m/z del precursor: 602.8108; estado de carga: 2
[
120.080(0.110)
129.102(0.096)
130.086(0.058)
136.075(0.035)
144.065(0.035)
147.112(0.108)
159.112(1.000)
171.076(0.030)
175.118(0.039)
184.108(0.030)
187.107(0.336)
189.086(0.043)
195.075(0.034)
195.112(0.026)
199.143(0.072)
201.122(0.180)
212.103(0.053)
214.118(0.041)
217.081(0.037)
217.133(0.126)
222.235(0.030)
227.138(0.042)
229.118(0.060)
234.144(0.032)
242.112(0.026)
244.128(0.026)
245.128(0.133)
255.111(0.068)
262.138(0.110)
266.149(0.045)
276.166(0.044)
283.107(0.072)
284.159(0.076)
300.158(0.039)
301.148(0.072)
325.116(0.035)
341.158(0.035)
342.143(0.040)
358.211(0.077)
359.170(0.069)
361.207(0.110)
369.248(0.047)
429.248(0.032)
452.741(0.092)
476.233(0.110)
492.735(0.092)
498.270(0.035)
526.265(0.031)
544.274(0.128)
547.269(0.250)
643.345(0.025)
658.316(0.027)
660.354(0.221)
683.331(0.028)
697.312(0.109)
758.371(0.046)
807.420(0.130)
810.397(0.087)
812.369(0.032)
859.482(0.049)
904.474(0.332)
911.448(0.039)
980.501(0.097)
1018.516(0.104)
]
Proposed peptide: SVNPFLADVDK
Probability correct: 0.99
Modifications: none
Chemical formula: C54H85N13O18
Calculated monoisotopic mass: 1203.6136 Da
Mass error: -5.4 ppm
Backbone bonds with an ion: 9 of 10
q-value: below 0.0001
Protein match: Cytoskeleton-associated protein 5 (Ckap5, A2AGT5)
Residues: 474-484
Organism: Mus musculus
Measured neutral mass: 1203.607 Da
Peak identities:
[
120.080(0.110) "F immonium"
129.102(0.096) "y1-H2O"
130.086(0.058) "y1-NH3"
136.075(0.035) "none"
144.065(0.035) "none"
147.112(0.108) "y1"
159.112(1.000) "a2"
171.076(0.030) "none"
175.118(0.039) "none"
184.108(0.030) "int(NP-CO)"
187.107(0.336) "b2"
189.086(0.043) "none"
195.075(0.034) "none"
195.112(0.026) "none"
199.143(0.072) "none"
201.122(0.180) "none"
212.103(0.053) "int(NP)"
214.118(0.041) "int(VN)"
217.081(0.037) "none"
217.133(0.126) "int(PF-CO)"
222.235(0.030) "none"
227.138(0.042) "none"
229.118(0.060) "none"
234.144(0.032) "none"
242.112(0.026) "none"
244.128(0.026) "y2-H2O"
245.128(0.133) "int(PF)"
255.111(0.068) "none"
262.138(0.110) "y2"
266.149(0.045) "none"
276.166(0.044) "none"
283.107(0.072) "none"
284.159(0.076) "none"
300.158(0.039) "none"
301.148(0.072) "b3"
325.116(0.035) "none"
341.158(0.035) "none"
342.143(0.040) "none"
358.211(0.077) "int(PFL)"
359.170(0.069) "int(NPF)"
361.207(0.110) "y3"
369.248(0.047) "none"
429.248(0.032) "int(PFLA)"
452.741(0.092) "y8 2+"
476.233(0.110) "y4"
492.735(0.092) "none"
498.270(0.035) "none"
526.265(0.031) "none"
544.274(0.128) "int(PFLAD)"
547.269(0.250) "y5"
643.345(0.025) "int(PFLADV)"
658.316(0.027) "none"
660.354(0.221) "y6"
683.331(0.028) "none"
697.312(0.109) "none"
758.371(0.046) "none"
807.420(0.130) "y7"
810.397(0.087) "none"
812.369(0.032) "none"
859.482(0.049) "none"
904.474(0.332) "y8"
911.448(0.039) "none"
980.501(0.097) "none"
1018.516(0.104) "y9"
]

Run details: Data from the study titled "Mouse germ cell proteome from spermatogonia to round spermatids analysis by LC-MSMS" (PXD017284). Source species: Mus musculus. The sample: material: male germ cells; fraction: fraction 1. The proteins were cleaved with trypsin. MS instrument: Q Exactive HF | fragmentation: HCD.